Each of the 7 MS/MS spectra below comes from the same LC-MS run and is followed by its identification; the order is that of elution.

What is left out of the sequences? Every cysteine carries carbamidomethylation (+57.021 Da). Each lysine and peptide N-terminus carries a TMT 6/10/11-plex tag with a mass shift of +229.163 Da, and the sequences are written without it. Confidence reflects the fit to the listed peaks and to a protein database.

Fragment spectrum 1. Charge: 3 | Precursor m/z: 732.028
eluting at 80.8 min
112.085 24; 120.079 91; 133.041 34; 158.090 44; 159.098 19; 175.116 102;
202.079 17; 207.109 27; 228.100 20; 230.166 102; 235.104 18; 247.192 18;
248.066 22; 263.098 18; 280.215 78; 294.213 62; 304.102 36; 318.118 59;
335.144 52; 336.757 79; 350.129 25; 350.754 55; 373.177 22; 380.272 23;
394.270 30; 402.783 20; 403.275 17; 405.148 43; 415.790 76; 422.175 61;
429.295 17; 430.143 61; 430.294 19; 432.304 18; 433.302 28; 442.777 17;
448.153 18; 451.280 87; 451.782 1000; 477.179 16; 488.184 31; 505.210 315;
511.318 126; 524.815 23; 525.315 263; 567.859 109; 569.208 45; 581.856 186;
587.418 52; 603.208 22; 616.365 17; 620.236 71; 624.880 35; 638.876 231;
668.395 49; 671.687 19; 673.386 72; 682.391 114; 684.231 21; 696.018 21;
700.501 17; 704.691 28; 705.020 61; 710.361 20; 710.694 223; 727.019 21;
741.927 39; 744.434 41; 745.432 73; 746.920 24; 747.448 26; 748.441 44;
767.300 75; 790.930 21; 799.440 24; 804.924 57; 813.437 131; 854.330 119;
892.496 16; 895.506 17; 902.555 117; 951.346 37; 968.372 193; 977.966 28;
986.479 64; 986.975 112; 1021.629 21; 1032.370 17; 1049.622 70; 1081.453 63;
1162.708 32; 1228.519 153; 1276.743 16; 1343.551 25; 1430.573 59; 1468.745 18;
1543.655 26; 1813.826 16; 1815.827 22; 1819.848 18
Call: KISDFLNSFDM(+15.99)SCR
ID confidence: 0.99
Also possible: none found
Monoisotopic mass: 2193.0964 Da
Peak labels: 112.085 [imm(R-NH3)], 120.079 [imm(F)], 133.041 [imm(C(cam))], 158.090 [y1-NH3], 175.116 [y1], 202.079 [int. NS], 207.109 [int. SF-CO], 230.166 [cleaved tag], 235.104 [int. SF], 248.066 [int. SC], 263.098 [int. DF], 294.213 [b1(2+)], 318.118 [y2-NH3], 335.144 [y2], 350.129 [int. SDF], 350.754 [b2(2+)], 394.270 [b3(2+)], 405.148 [y3-NH3], 422.175 [y3], 442.777 [b4-H2O(2+)], 451.782 [b4(2+)], 505.210 [y4-CH4SO], 525.315 [b5(2+)], 569.208 [y4], 581.856 [b6(2+)], 587.418 [b1], 620.236 [y5-CH4SO], 638.876 [b7(2+)], 673.386 [b8-H2O(2+)], 682.391 [b8(2+)], 684.231 [y5], 700.501 [b2], 710.694 [precursor-CH4SO(3+)], 746.920 [b9-H2O(2+)], 767.300 [y6-CH4SO], 804.924 [b10-NH3(2+)], 813.437 [b10(2+)], 854.330 [y7-CH4SO], 902.555 [b4], 968.372 [y8-CH4SO], 1021.629 [a5], 1032.370 [y8], 1049.622 [b5], 1081.453 [y9-CH4SO], 1162.708 [b6], 1228.519 [y10-CH4SO], 1276.743 [b7], 1343.551 [y11-CH4SO], 1430.573 [y12-CH4SO], 1543.655 [y13-CH4SO]

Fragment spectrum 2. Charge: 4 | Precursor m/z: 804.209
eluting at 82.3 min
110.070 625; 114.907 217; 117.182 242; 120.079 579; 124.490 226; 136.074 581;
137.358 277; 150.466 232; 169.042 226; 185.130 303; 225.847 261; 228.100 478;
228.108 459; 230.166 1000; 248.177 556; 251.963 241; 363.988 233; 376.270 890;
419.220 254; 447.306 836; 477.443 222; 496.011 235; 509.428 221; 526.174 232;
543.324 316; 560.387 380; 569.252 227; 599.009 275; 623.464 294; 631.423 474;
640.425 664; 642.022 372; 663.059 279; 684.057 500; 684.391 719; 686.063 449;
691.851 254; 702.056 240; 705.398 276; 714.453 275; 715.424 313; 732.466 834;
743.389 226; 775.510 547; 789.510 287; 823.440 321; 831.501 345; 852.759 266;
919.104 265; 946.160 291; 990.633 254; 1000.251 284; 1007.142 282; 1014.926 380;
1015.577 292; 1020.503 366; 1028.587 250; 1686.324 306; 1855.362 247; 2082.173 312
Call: RILNKPVPSLPNM(+15.99)DSVFAEAIAK
ID confidence: 0.90
Also possible: none found
Monoisotopic mass: 3212.8564 Da
Peak labels: 120.079 [imm(F)], 230.166 [cleaved tag], 376.270 [y1], 447.306 [y2], 560.387 [y3], 631.423 [y4], 640.425 [b7(2+)], 684.057 [b14(3+)], 684.391 [b14(3+) M+1], 732.466 [b9(2+)], 831.501 [y6]

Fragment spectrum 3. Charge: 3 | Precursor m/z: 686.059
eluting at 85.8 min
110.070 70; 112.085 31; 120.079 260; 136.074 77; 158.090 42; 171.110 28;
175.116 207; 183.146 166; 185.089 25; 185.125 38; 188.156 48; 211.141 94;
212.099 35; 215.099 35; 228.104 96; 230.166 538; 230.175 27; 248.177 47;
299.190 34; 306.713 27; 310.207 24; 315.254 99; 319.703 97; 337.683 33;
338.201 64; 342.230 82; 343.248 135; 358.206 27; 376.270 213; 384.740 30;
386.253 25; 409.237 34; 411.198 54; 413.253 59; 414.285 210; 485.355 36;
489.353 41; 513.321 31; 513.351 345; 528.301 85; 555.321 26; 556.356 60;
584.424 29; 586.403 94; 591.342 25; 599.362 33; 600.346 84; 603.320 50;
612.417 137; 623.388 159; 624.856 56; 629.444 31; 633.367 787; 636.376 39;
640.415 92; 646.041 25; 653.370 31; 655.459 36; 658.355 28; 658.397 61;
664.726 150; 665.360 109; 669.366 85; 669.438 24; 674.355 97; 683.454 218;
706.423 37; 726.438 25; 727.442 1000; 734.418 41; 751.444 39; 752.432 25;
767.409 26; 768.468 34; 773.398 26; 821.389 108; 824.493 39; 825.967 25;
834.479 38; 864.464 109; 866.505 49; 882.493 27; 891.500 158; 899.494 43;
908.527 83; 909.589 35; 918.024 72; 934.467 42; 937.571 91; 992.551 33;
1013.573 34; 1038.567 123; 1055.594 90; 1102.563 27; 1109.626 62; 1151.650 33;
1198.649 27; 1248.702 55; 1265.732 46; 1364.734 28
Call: LAVVDPLFGM(+15.99)QPIRVR
ID confidence: 0.99
Also possible: none found
Monoisotopic mass: 2055.1866 Da
Peak labels: 112.085 [imm(R-NH3)], 120.079 [imm(F)], 158.090 [y1-NH3], 175.116 [y1], 230.166 [cleaved tag], 315.254 [a1], 343.248 [b1], 358.206 [int. PLF], 384.740 [y6(2+)], 413.253 [y3-NH3], 414.285 [b2], 485.355 [a3], 513.351 [b3], 584.424 [a4], 612.417 [b4], 623.388 [y5-NH3], 633.367 [y11-CH4SO(2+)], 640.415 [y5], 664.726 [precursor-CH4SO(3+)], 665.360 [y11(2+)], 727.442 [b5], 751.444 [y6-NH3], 768.468 [y6], 824.493 [b6], 908.527 [y8-CH4SO], 909.589 [a7], 937.571 [b7], 1055.594 [y9-CH4SO], 1102.563 [y9-NH3], 1265.732 [y11-CH4SO]

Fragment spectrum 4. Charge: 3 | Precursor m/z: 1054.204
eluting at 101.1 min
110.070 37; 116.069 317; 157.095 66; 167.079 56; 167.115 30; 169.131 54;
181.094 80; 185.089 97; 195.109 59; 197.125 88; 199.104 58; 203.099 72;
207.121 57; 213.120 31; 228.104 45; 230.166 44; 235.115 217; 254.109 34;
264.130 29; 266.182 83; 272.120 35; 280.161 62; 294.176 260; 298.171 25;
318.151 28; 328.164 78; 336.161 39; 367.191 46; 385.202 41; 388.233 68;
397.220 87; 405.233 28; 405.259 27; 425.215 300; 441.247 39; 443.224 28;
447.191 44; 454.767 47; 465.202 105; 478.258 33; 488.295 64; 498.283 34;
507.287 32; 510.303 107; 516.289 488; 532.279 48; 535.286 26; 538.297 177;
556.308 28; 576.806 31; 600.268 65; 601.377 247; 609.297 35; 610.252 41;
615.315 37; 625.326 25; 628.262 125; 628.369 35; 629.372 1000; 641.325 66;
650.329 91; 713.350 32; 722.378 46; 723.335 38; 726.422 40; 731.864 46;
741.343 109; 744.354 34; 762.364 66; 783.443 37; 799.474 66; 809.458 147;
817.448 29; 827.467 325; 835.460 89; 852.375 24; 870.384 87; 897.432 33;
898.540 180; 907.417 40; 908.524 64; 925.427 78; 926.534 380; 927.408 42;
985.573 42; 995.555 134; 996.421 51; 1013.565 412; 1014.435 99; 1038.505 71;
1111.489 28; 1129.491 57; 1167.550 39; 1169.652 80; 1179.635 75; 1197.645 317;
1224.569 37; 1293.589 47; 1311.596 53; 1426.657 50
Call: GTQLPTVSPSPPVMIPTVPHTEYIEGSP
ID confidence: 0.90
Also possible: none found
Monoisotopic mass: 3159.6365 Da
Peak labels: 110.070 [imm(H)], 116.069 [y1], 167.115 [int. PP-CO], 169.131 [int. PV-CO], 181.094 [int. PT-H2O], 185.089 [y2-H2O], 195.109 [int. PP], 197.125 [int. PV], 199.104 [int. PT], 203.099 [y2], 207.121 [int. PH-CO], 230.166 [cleaved tag], 235.115 [int. PH], 254.109 [int. SPS-H2O], 272.120 [int. SPS], 280.161 [int. PTV-H2O], 294.176 [int. PPV], 298.171 [int. PTV], 318.151 [int. PHT-H2O], 328.164 [int. PVM], 336.161 [int. PHT], 385.202 [int. PTVS], 388.233 [b2], 425.215 [int. PPVM], 441.247 [int. PVMI], 443.224 [int. MIPT], 465.202 [int. PHTE], 478.258 [int. PSPPV], 488.295 [a3], 498.283 [b3-H2O], 516.289 [b3], 532.279 [int. PTVPH], 538.297 [int. PPVMI], 601.377 [a4], 609.297 [int. PSPPVM], 628.262 [int. PHTEY], 629.372 [b4], 726.422 [b5], 741.343 [int. PHTEYI], 799.474 [a6], 809.458 [b6-H2O], 827.467 [b6], 898.540 [a7], 908.524 [b7-H2O], 926.534 [b7], 985.573 [a8], 995.555 [b8-H2O], 1013.565 [b8], 1014.435 [y9-H2O], 1111.489 [y10-H2O], 1129.491 [y10], 1169.652 [a10], 1179.635 [b10-H2O], 1197.645 [b10], 1311.596 [y12-H2O], 1426.657 [y13]

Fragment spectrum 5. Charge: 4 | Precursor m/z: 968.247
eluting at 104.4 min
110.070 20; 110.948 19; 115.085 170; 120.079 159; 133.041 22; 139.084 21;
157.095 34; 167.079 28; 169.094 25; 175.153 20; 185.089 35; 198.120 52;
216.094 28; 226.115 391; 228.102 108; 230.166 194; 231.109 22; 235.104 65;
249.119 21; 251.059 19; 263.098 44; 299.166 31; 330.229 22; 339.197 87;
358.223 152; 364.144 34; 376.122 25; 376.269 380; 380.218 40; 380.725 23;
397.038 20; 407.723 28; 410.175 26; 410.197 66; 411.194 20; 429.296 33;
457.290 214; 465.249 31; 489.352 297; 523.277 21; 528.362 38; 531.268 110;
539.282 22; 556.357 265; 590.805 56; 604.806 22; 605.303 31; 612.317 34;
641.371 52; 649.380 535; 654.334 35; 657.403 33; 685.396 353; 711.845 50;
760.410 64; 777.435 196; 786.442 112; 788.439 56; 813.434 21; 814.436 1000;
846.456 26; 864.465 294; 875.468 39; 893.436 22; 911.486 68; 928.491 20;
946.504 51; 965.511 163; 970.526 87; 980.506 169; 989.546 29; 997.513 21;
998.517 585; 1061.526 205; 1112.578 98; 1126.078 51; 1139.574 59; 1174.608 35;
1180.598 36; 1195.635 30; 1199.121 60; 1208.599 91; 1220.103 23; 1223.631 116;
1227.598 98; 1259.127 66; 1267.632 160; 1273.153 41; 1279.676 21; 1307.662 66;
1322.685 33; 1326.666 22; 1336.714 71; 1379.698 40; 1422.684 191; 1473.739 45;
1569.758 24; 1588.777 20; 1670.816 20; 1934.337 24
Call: QVVEEPSPQLPADKFSADFVDFTSQCLK
ID confidence: 0.99
Also possible: none found
Monoisotopic mass: 3869.0166 Da
Peak labels: 120.079 [imm(F)], 133.041 [imm(C(cam))], 157.095 [int. PS-CO], 167.079 [int. PS-H2O], 169.094 [int. PA], 185.089 [int. PS], 198.120 [int. PQ-CO], 216.094 [int. SQ], 226.115 [int. PQ], 230.166 [cleaved tag], 231.109 [int. FT-H2O], 235.104 [int. FS], 249.119 [int. FT], 263.098 [int. DF], 330.229 [a1], 339.197 [int. PQL], 358.223 [b1], 364.144 [int. DFT], 376.122 [int. SQC], 376.269 [y1], 410.197 [int. PSPQ], 429.296 [a2], 457.290 [b2], 489.352 [y2], 523.277 [int. PSPQL], 528.362 [a3], 556.357 [b3], 605.303 [y8-H2O(2+)], 641.371 [int. PADK], 649.380 [y3], 657.403 [a4], 685.396 [b4], 760.410 [y4-NH3], 777.435 [y4], 786.442 [a5], 788.439 [int. PADKF], 814.436 [b5], 846.456 [y5-H2O], 864.465 [y5], 875.468 [int. PADKFS], 911.486 [b6], 965.511 [y6], 970.526 [a7], 980.506 [b7-H2O], 998.517 [b7], 1112.578 [y7], 1126.078 [y15(2+)], 1195.635 [a9], 1199.121 [b18(2+)], 1223.631 [b9], 1227.598 [y8], 1259.127 [y18-NH3(2+)], 1267.632 [y18(2+)], 1326.666 [y9], 1336.714 [b10], 1379.698 [b21(2+)], 1473.739 [y10]

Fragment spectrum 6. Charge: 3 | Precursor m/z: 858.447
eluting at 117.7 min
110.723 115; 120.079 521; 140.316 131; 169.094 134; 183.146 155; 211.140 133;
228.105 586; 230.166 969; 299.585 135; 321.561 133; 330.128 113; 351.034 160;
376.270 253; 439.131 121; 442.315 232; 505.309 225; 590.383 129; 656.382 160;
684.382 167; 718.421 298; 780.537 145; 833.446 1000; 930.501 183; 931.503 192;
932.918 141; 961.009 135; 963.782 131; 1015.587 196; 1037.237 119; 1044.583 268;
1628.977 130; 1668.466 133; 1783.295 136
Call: LIVM(+15.99)DNLGPEQERDTGSPK
ID confidence: 0.90
Also possible: none found
Monoisotopic mass: 2572.3572 Da
Peak labels: 230.166 [cleaved tag], 376.270 [y1], 718.421 [y5], 833.446 [y6], 931.503 [b6], 1044.583 [b7]

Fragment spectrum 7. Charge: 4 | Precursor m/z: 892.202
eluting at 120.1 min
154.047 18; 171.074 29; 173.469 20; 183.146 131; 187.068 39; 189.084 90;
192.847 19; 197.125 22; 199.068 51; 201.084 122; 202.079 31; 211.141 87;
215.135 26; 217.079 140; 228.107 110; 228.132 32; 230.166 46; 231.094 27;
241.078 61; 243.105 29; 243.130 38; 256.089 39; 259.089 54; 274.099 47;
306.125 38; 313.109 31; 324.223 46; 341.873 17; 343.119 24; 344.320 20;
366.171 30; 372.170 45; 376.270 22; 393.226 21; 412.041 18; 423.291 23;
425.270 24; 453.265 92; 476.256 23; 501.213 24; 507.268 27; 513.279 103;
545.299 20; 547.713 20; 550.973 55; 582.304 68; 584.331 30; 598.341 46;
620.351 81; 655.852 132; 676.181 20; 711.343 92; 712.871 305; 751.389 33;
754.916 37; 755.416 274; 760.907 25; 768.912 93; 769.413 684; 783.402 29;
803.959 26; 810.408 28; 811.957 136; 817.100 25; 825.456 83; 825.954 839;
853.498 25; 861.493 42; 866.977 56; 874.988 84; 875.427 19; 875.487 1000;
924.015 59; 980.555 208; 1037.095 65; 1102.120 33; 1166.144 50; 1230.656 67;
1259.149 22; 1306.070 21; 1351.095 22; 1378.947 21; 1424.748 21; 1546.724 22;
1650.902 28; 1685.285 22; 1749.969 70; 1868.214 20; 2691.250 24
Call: YNLMSKDNLIVPILEEEVQNSVSGESEA
ID confidence: 0.99
Also possible: none found
Monoisotopic mass: 3564.8275 Da
Peak labels: 183.146 [int. PI-CO], 187.068 [int. GE], 189.084 [int. ES-CO], 197.125 [int. VP], 199.068 [int. ES-H2O], 201.084 [y2-H2O], 202.079 [int. NS], 211.141 [int. PI], 215.135 [int. LE-CO], 217.079 [int. ES], 228.132 [int. NL], 230.166 [cleaved tag], 231.094 [int. EE-CO], 241.078 [int. EE-H2O], 243.105 [int. QN], 243.130 [int. LE], 256.089 [int. SGE-H2O], 259.089 [int. EE], 274.099 [int. SGE], 306.125 [y3], 324.223 [int. PIL], 372.170 [int. LEE], 393.226 [b1], 423.291 [int. LIVP], 453.265 [int. PILE], 501.213 [int. LEEE], 507.268 [b2], 582.304 [int. PILEE], 598.341 [b6(2+)], 620.351 [b3], 655.852 [b7(2+)], 711.343 [int. PILEEE], 712.871 [b8(2+)], 751.389 [b4], 760.907 [b9-NH3(2+)], 769.413 [b9(2+)], 825.954 [b10(2+)], 866.977 [b11-NH3(2+)], 875.487 [b11(2+)], 924.015 [b12(2+)], 980.555 [b13(2+)], 1037.095 [b14(2+)], 1166.144 [b16(2+)], 1230.656 [b17(2+)], 1424.748 [b8], 1650.902 [b10], 1749.969 [b11]

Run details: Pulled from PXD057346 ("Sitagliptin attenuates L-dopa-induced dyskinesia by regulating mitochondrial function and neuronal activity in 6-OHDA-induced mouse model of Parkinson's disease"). Organism(s): Mus musculus. The sample: run type: fraction series; material: striatum; mixed conditions: vehicle + L-dopa and sitagliptin + L-dopa; fraction: fraction 03. Digestion of the proteins employed trypsin. Which instrument and fragmentation? Orbitrap Exploris 240 and HCD.